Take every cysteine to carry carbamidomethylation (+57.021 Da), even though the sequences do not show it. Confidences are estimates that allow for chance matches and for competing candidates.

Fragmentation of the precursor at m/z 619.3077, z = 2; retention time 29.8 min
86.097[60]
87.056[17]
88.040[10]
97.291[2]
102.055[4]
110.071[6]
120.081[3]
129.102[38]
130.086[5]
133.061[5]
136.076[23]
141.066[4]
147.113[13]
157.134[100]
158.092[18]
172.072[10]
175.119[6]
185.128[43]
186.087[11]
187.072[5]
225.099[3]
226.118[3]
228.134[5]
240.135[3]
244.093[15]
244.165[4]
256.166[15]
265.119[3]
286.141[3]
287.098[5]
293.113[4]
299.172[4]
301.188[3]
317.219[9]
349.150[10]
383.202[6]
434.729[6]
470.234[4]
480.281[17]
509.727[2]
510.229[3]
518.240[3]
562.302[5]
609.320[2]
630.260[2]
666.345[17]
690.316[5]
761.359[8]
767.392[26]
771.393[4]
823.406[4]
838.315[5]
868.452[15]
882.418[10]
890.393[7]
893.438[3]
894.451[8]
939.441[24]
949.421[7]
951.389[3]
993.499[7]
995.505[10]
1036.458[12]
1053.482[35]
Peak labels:
157.134: a2
86.097: immonium L/I
185.128: b2
129.102: y1-H2O
1053.482: y10
767.392: y7
939.441: y9
136.076: immonium Y
666.345: y6
87.056: immonium N
480.281: y4
147.113: y1
1036.458: y10-NH3
88.040: immonium D
882.418: y8
172.072: internal NG
317.219: y3
287.098: internal NGD
130.086: y1-NH3
228.134: internal LN
187.072: internal GE
293.113: internal EY
102.055: immonium E
299.172: b3
265.119: internal EY-CO
518.240: y10-H2O(2+)
609.320: y5
Shortlist:
  ALNGDTGEYGIK, probability 0.99
Formula: C53H84N14O20
Calculated mass: 1236.5986 Da
Precursor mass error: +1.8 ppm
Matched intensity: 69%
Backbone bonds with an ion: 9 of 11
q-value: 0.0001
Source protein: Elongation factor Tu (TGGT1_262380, A0A125YIN4)
Taxon: Toxoplasma gondii
Order taken from the database: A1-L2, G10-I11

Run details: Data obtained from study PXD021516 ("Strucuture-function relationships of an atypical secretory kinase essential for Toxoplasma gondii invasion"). Taxonomy: Toxoplasma gondii GT1. Enzyme: trypsin. The spectra were recorded on Q Exactive Plus.